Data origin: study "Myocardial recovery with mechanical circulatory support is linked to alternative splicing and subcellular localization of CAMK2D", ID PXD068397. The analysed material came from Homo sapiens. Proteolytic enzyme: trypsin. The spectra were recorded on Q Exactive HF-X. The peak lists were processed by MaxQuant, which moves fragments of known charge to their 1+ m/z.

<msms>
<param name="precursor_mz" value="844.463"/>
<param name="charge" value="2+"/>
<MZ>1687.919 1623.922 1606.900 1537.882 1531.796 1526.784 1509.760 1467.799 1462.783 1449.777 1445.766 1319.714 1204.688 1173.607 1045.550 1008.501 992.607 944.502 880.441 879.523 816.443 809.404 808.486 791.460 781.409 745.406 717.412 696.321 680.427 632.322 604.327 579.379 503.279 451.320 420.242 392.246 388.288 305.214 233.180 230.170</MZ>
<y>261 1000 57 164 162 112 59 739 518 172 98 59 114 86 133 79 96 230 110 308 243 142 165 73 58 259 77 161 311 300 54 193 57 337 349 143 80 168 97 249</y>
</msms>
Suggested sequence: [TMTpro]-DM[Oxidation]EIAQTQK[TMTpro], 0.99
Elemental formula: C59[13C]14H124N14[15N]4O24S | Theoretical neutral mass: 1686.9108 Da | Explained intensity: 54% | Backbone bonds with an ion: 7 of 8 | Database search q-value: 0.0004 | Protein: Microtubule-associated protein 4 (MAP4, P27816) | Protein positions: 591-599 | Taxon: Homo sapiens | Observed mass: 1686.911 Da | Order not shown by the fragments: M2-E3
Ion assignments:
b1 420.24
y1 451.32
y3 680.43
y5 879.52
b3-CH4SO 632.32
parent 1687.92
b4-CH4SO 745.41
b5-CH4SO 816.44
b6-CH4SO 944.50
y2 579.38
cleaved tag 305.21
y4 808.49
b3 696.32
a1 392.25
b4 809.40
b7-CH4SO 1045.55
y8-CH4SO 1204.69
b5 880.44
y6 992.61
b8-CH4SO 1173.61
b6 1008.50
y4-NH3 791.46
a4 781.41
b2-CH4SO 503.28